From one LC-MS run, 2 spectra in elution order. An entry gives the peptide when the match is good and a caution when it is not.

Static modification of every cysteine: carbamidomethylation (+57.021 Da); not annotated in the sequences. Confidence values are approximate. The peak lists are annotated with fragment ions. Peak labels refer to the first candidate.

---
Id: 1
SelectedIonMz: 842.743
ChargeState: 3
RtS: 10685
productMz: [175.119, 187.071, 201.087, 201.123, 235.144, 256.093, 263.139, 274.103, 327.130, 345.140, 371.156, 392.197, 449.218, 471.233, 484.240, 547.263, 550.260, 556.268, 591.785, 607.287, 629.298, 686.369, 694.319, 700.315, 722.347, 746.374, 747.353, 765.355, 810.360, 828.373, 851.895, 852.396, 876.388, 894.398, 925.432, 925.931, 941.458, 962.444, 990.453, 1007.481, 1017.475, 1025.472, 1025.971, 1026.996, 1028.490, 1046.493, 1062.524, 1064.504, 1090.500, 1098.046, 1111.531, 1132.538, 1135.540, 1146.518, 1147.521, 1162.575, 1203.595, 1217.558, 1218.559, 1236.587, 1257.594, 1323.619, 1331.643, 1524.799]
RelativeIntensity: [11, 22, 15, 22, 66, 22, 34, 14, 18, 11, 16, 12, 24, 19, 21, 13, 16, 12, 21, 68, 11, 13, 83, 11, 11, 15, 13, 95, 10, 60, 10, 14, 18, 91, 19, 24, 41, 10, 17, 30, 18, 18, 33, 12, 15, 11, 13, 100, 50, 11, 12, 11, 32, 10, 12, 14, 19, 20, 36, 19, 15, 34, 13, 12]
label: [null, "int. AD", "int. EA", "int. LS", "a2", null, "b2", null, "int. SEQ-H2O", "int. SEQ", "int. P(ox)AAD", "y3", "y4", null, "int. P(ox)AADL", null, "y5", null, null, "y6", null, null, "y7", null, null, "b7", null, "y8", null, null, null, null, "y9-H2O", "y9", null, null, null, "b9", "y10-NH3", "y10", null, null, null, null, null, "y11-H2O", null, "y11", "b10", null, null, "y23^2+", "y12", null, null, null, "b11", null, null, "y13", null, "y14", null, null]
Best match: VYP(ox)AADLSEQISTAGLEASGTGNMK [70%]

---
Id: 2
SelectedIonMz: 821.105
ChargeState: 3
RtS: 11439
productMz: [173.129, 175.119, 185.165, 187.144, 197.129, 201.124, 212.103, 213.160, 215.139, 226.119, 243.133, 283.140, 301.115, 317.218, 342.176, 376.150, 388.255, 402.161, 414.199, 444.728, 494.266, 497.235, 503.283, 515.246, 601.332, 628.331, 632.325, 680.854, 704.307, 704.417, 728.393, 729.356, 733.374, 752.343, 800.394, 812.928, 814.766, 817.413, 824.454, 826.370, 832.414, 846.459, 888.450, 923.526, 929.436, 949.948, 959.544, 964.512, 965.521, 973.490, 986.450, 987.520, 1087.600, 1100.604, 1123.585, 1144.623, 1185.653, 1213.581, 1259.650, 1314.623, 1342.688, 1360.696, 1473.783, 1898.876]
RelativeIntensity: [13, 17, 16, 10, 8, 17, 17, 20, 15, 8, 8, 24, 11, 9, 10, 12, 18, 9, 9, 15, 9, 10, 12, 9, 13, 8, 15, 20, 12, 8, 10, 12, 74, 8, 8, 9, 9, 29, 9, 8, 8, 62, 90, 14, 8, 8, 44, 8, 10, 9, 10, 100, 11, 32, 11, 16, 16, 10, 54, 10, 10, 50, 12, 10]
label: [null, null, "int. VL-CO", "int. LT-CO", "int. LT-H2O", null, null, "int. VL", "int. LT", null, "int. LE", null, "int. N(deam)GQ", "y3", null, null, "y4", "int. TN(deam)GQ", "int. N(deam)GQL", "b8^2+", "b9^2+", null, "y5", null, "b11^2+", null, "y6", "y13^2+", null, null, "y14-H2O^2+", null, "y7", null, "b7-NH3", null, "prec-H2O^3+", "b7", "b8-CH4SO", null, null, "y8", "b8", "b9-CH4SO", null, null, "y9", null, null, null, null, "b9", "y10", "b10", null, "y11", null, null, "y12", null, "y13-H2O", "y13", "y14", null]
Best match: KAM(ox)LEDIAVLTN(deam)GQLITEDAGLK isolated at M+1 [90%]
Calculated monoisotopic mass: 2459.2829 Da
Cleavages seen: 14 of 22

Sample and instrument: The sample: organism: Synechococcus; treatment: cyanophage infection. Digestion of the proteins employed trypsin. Instrument: Q Exactive, HCD.